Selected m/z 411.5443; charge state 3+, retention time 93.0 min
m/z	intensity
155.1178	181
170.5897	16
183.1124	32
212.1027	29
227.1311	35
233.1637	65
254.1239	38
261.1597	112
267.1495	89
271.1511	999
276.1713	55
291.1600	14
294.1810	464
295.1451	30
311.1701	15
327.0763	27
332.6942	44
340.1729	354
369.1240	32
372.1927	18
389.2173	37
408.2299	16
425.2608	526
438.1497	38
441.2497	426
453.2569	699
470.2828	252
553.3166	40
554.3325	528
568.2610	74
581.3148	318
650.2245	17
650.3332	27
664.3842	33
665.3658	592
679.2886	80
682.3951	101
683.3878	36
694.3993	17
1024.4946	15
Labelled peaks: 294.18: y2 +FK; 441.25: y3 +F; 554.33: y4 +L; 682.40: y5 +Q; 271.15: b2 +RN; 438.15: b3 +S[Phospho]; 679.29: b5 +LQ; 276.17: y2-H2O; 665.37: y5-NH3; 254.12: b2-NH3; 340.17: b3-H3PO4; 170.59: b3-H3PO4++; 453.26: b4-H3PO4; 227.13: b4-H3PO4++; 581.31: b5-H3PO4; 291.16: b5-H3PO4++; 694.40: b6-H3PO4; 233.16: LF-CO internal; 261.16: LF internal; 267.15: FF-CO internal; 295.15: FF internal; 389.22: QLF internal; 408.23: LFF internal
Leading candidate: RNS[Phospho]LQLFFK 0.99
Mods: phosphorylation on S3; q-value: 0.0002

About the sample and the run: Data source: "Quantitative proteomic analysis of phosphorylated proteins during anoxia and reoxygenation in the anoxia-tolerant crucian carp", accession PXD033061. In terms of species, the sample is from Carassius carassius. Conditions of this sample: material: brain; extract: phosphopeptides (TiO2 enrichment). Peptides were produced with trypsin as the protease. Instrument for these spectra: Q Exactive.